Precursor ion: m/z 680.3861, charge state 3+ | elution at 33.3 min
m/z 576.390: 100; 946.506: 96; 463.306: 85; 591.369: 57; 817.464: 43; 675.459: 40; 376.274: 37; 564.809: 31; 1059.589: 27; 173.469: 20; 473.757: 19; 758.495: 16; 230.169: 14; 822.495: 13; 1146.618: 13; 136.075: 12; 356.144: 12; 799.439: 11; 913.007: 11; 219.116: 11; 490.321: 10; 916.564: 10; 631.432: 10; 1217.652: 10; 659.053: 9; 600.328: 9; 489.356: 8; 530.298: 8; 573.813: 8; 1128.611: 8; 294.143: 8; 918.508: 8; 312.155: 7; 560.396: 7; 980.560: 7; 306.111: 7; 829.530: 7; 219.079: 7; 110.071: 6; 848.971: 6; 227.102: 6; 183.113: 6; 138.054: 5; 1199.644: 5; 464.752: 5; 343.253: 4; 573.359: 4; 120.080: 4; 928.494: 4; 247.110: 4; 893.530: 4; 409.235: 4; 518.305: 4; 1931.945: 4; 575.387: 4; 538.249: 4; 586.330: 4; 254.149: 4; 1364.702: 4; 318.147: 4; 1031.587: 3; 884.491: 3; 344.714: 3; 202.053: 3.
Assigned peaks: 376.274 is y1 +K[+229.1629] | 463.306 is y2 +S | 576.390 is y3 +L | 675.459 is y4 +V | 822.495 is y5 +M[+15.9949] | 893.530 is y6 +A | 980.560 is y7 +S | 343.253 is b1 +[+229.1629]-I | 490.321 is b2 +F | 591.369 is b3 +T | 817.464 is b5 +PE | 946.506 is b6 +E | 1059.589 is b7 +I | 1146.618 is b8 +S | 1217.652 is b9 +A | 1364.702 is b10 +M[+15.9949] | 758.495 is y5-CH4SO | 829.530 is y6-CH4SO | 916.564 is y7-CH4SO | 573.359 is b3-H2O | 928.494 is b6-H2O | 1128.611 is b8-H2O | 1199.644 is b9-H2O | 918.508 is a6 | 659.053 is prec-CH4SO+++ | 219.079 is internal-AM[+15.9949] | 219.116 is internal-M[+15.9949]V-CO | 227.102 is internal-PE | 247.110 is internal-M[+15.9949]V | 306.111 is internal-SAM[+15.9949] | 318.147 is internal-AM[+15.9949]V | 356.144 is internal-PEE | 120.080 is Imm-F | 230.169 is whole tag
Putative peptide: [+229.1629]-IFTPEEISAM[+15.9949]VLSK[+229.1629]
Estimated confidence: 0.99
Chemical formula: C87[13C]8H157N17[15N]2O27S
Monoisotopic mass: 2038.1426 Da
Matched intensity: 74%
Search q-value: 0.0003
Source protein: Endoplasmic reticulum chaperone BiP (CTHT_0044200, G0S916)
Organism: Chaetomium thermophilum
Precursor neutral mass: 2038.136 Da
Order taken from the database: P4-E5

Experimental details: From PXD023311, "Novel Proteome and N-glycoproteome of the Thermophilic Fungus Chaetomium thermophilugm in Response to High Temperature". Sample organism: Thermochaetoides thermophila. The sample: strain: CGMCC 3.17990; material: mycelium; medium: CCM medium; time: 3 days growth; temperature: 30, 50 and 55 °C mixed in one TMT set; fraction: 13. Protease for the digest: trypsin. Peptides were fragmented with HCD and the spectra were recorded on Q Exactive Plus.